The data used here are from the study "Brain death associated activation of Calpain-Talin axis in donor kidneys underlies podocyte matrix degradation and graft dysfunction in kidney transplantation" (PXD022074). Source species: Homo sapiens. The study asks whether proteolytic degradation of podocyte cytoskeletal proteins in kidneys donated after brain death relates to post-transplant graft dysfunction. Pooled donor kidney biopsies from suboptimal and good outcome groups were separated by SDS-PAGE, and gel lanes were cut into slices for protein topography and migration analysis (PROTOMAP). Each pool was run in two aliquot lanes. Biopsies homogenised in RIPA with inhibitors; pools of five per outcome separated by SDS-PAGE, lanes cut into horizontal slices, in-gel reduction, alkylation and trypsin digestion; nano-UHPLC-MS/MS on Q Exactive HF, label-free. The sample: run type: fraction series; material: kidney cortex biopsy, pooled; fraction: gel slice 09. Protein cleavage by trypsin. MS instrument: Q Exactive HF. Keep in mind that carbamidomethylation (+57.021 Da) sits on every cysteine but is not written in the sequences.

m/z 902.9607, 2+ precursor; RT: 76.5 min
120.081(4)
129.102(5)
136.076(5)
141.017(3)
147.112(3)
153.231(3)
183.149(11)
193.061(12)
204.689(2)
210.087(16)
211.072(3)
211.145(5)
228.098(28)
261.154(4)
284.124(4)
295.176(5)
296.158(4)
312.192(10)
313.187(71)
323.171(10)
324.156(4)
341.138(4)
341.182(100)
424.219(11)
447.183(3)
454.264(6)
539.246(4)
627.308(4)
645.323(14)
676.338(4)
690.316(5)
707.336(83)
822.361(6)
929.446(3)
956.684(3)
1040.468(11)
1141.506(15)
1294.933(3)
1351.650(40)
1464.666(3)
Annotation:
120.081: imm. F
129.102: y1-H2O+
136.076: imm. Y
147.112: y1+
183.149: LP-CO internal
210.087: b2-H2O+
211.072: b2-NH3+
211.145: LP internal
228.098: b2+
261.154: y2+
284.124: ADP internal
312.192: PLT internal
313.187: a3+
323.171: b3-H2O+
324.156: b3-NH3+
341.182: b3+
424.219: y3+
454.264: b4+
539.246: y4+
645.323: PLTFAD internal
690.316: y6-NH3+
707.336: y6+
822.361: y7+
1040.468: y9+
1141.506: y10+
1351.650: y12+
First choice: [+42.0106]-QGLLPLTFADPADYNK, probability 0.80 or something unlisted, probability 0.20